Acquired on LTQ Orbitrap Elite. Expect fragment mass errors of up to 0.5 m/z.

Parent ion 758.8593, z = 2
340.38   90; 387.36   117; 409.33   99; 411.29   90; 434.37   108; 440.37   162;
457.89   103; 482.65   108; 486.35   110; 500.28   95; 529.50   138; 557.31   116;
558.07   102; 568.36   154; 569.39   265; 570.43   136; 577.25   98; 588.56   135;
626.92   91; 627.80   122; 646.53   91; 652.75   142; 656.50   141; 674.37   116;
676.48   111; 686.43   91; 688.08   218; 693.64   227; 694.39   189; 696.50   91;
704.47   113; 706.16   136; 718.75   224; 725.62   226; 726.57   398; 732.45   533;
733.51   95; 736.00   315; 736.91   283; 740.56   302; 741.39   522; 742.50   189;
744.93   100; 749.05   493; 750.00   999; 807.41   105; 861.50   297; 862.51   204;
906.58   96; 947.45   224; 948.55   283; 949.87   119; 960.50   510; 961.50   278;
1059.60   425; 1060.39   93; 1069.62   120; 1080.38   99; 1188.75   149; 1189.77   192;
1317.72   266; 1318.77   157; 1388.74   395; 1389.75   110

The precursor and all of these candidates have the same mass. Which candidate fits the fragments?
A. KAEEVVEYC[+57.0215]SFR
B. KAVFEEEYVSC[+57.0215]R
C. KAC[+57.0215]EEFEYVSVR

Pick A, KAEEVVEYC[+57.0215]SFR.

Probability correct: 99%
Peaks accounted for: 409.33 = y3 | 569.39 = y4 | 732.45 = y5 | 861.50 = y6 | 960.50 = y7 | 1059.60 = y8 | 1188.75 = y9 | 1317.72 = y10 | 1388.74 = y11 | 557.31 = b5 | 656.50 = b6 | 948.55 = b8 | 440.37 = b4-H2O | 529.50 = a5 | 750.00 = prec-H2O²⁺ | 733.51 = y5+i | 862.51 = y6+i | 961.50 = y7+i | 1318.77 = y10+i | 1389.75 = y11+i